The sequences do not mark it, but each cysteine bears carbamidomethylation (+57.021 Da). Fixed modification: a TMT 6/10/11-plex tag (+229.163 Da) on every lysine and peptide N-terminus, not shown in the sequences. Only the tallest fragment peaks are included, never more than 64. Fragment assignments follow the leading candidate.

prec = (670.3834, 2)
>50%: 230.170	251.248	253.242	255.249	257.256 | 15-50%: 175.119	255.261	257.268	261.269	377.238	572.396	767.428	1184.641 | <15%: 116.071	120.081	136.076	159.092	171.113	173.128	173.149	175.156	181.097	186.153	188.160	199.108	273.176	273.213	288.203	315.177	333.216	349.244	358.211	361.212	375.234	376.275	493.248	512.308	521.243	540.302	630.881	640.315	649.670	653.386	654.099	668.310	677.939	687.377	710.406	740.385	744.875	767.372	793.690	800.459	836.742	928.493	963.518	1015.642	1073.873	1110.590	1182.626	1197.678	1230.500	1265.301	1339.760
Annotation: 175.119 y1, 288.203 y2, 375.234 y3, 687.377 y7, 800.459 y8, 963.518 y9, 377.238 b1, 540.302 b2, 653.386 b3, 710.406 b4, 767.428 b5, 358.211 y3-NH3, 349.244 a1, 512.308 a2, 1339.760 precursor, 120.081 immonium F, 136.076 immonium Y, 230.170 tag ion
Best hit: FYLGGPTSIR, probability 90%
Mods: only the fixed ones; Molecular formula: C60[13C]4H99N14[15N]O16; Mass error: +1.8 ppm; Explained intensity: 26%; Cleavages seen: 8 of 9; Protein: SAMM50 sorting and assembly machinery component (A0A3Q2DYQ2); Residues: 274-283; Order not fixed by the main ion series: P6-T7

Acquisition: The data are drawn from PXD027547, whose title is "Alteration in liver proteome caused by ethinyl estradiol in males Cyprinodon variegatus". Sample source (organism): Cyprinodon variegatus. Recorded for this sample: run type: fraction series; material: liver; sex: male; TMT mix: 5 ethinyl estradiol 100 ng/L pools and 5 solvent control (DMSO) pools; time: 7 days exposure. Proteins were digested with trypsin. Measured on LTQ Orbitrap Elite.